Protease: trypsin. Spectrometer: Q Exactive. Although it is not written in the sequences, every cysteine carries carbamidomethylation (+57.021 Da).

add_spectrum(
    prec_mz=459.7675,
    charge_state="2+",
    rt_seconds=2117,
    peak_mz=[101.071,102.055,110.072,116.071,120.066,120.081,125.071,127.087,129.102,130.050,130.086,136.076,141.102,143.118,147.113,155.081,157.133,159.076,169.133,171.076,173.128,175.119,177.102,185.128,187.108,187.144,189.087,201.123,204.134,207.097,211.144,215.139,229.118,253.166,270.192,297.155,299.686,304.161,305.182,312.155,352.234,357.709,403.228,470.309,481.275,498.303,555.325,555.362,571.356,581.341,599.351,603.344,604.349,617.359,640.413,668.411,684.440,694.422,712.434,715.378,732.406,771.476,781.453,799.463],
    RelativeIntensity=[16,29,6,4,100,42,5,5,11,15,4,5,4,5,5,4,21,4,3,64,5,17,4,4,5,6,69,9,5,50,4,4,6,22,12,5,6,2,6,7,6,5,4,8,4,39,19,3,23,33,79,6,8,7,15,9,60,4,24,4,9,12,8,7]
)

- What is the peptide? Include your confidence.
  LRVETIST
Certainty: very strong

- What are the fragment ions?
  102.055 (y(1)-H2O), 120.066 (y(1)), 173.128 (int(IS-CO)), 187.144 (int(TI-CO)), 189.087 (y(2)-H2O), 201.123 (int(IS)), 207.097 (y(2)), 215.139 (int(TI)), 229.118 (int(VE)), 253.166 (b(2)-NH3), 270.192 (b(2)), 352.234 (b(3)-NH3), 403.228 (y(7)++), 470.309 (a(4)), 481.275 (b(4)-NH3), 498.303 (b(4)), 571.356 (a(5)), 581.341 (b(5)-H2O), 599.351 (b(5)), 684.440 (a(6)), 694.422 (b(6)-H2O), 712.434 (b(6)), 771.476 (a(7)), 781.453 (b(7)-H2O), 799.463 (b(7))

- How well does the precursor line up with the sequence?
  Calculated m/z: 459.7664; error: +2.4 ppm.

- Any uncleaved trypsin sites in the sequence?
  Yes, 1; the enzyme did not cut after R2.

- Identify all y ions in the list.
  y1, y2 and y7.

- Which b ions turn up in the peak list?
  b2, b4, b5, b6 and b7.